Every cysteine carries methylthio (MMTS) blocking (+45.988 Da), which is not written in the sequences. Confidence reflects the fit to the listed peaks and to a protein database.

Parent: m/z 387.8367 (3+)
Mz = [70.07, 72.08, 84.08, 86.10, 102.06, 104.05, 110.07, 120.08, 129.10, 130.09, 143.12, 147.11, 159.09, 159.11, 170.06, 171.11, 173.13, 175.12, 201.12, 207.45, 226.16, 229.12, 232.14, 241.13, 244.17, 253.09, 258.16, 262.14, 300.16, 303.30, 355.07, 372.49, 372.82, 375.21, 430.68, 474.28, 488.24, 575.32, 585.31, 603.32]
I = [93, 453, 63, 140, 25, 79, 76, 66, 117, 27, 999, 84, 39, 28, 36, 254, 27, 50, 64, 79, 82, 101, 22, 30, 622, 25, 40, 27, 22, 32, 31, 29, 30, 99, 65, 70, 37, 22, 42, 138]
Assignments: y1 +R at 175.12, y2 +G at 232.14, y7 2+ at 430.68, b2 +VA at 171.11, a2 at 143.12, int(HD) at 253.09, imm V at 72.08, imm M at 104.05, imm H at 110.07
Proposed peptide: VAMHDQCVGR (90%)
Formula: C45H76N16O14S3
Bond coverage: 4 of 9
Measured neutral mass: 1160.488 Da

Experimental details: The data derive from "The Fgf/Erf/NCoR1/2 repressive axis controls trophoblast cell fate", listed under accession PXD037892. Sample source (organism): Mus musculus. Conditions of this sample: strain: TSGFP trophoblast stem cell line; material: trophoblast stem cells; genotype: Tbl1x-3xFlag overexpression; treatment: PD0325901; dose: 3 µM; extract: anti-FLAG co-immunoprecipitation of nuclear extract, on-bead digest; method: Q Exactive HF. The digesting enzyme was trypsin. Frag. method: HCD.